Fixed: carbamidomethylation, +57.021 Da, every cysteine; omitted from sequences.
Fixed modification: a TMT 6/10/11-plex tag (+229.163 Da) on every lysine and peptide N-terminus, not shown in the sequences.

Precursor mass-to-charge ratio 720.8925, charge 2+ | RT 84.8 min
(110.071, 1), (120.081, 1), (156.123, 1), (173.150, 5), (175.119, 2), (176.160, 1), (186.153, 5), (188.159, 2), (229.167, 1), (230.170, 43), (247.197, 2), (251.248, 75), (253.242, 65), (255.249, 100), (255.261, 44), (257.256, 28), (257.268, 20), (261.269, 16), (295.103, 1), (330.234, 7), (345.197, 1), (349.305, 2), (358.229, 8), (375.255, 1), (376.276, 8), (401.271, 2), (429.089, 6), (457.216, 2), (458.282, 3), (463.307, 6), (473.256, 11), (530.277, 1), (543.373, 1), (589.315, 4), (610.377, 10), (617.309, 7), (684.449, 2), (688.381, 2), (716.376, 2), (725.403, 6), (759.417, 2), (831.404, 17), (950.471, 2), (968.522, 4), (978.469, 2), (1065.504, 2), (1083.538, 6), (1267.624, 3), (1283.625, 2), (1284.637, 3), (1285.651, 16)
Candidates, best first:
- QDGSVDFSK - 99%
Mods: only the fixed ones | Formula: C57[13C]8H103N13[15N]2O21 | Theoretical neutral mass: 1439.7662 Da | Matched intensity: 25% | Cleavages seen: 8 of 8 | Protein match: Fibrinogen gamma chain (A0A3Q2FUE5) | Organism: Cyprinodon variegatus | Measured neutral mass: 1439.770 Da | Residues the ladder does not order: none
Matched peaks:
376.276 → y1
463.307 → y2
610.377 → y3
725.403 → y4
968.522 → y7
358.229 → b1
473.256 → b2
530.277 → b3
617.309 → b4
716.376 → b5
831.404 → b6
978.469 → b7
1065.504 → b8
330.234 → a1
589.315 → a4
688.381 → a5
950.471 → a7
120.081 → imm F
230.170 → intact tag

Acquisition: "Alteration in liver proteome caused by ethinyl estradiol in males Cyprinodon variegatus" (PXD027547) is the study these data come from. Sample origin: Cyprinodon variegatus. Sample details: run type: fraction series; material: liver; sex: male; TMT mix: 5 ethinyl estradiol 100 ng/L pools and 5 solvent control (DMSO) pools; time: 7 days exposure. The sample was digested using trypsin. The instrument was LTQ Orbitrap Elite.